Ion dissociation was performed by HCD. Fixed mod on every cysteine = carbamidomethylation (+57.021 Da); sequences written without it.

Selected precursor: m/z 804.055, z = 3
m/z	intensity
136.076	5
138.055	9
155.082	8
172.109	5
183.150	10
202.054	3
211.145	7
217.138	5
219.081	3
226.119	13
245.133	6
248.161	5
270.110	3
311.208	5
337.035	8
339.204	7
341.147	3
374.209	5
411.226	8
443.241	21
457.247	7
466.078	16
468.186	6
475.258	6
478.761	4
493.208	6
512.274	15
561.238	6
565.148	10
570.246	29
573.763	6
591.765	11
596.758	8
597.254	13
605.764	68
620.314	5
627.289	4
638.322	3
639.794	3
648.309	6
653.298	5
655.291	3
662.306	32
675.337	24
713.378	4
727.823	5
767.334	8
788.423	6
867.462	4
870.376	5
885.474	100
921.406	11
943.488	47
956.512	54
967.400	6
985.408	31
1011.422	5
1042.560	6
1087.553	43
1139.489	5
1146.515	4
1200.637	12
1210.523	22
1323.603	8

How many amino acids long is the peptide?
It contains 22 residues.

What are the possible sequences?
AM[Oxidation]GLEHSQDPGALMAPIYTYTK
Assignment confidence: confident, 99%
Not ruled out: none in contention

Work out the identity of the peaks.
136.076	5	imm(Y)
138.055	9	n/a
155.082	8	b2-CH4SO
172.109	5	n/a
183.150	10	internal PI-CO
202.054	3	n/a
211.145	7	internal PI
217.138	5	internal LM-CO
219.081	3	b2
226.119	13	internal PGA
245.133	6	internal LM
248.161	5	y2
270.110	3	internal DPG
311.208	5	n/a
337.035	8	n/a
339.204	7	internal PGAL
341.147	3	internal QDP
374.209	5	internal PIY
411.226	8	y3
443.241	21	y7++
457.247	7	n/a
466.078	16	n/a
468.186	6	internal HSQD
475.258	6	internal PIYT
478.761	4	y8++
493.208	6	b9++
512.274	15	y4
561.238	6	b11-H2O++
565.148	10	n/a
570.246	29	b11++
573.763	6	n/a
591.765	11	n/a
596.758	8	b12-H2O++
597.254	13	b12-NH3++
605.764	68	b12++
620.314	5	n/a
627.289	4	n/a
638.322	3	internal PIYTY
639.794	3	n/a
648.309	6	n/a
653.298	5	b13-H2O++
655.291	3	b6
662.306	32	b13++
675.337	24	y5
713.378	4	y13++
727.823	5	b14++
767.334	8	n/a
788.423	6	y6
867.462	4	y7-H2O
870.376	5	b8
885.474	100	y7
921.406	11	b9-CH4SO
943.488	47	n/a
956.512	54	y8
967.400	6	b9-H2O
985.408	31	b9
1011.422	5	n/a
1042.560	6	n/a
1087.553	43	y9
1139.489	5	b11
1146.515	4	b12-CH4SO
1200.637	12	y10
1210.523	22	b12
1323.603	8	b13

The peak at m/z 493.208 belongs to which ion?
The m/z 493.208 peak is b9++, meaning the first 9 residues (AMGLEHSQD), charge 2+.

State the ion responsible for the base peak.
At m/z 885.474 the ion is y7, which denotes the last 7 residues (PIYTYTK), charge 1+.

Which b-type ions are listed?
b2, b6, b8, b9, b11, b12, b13 and b14.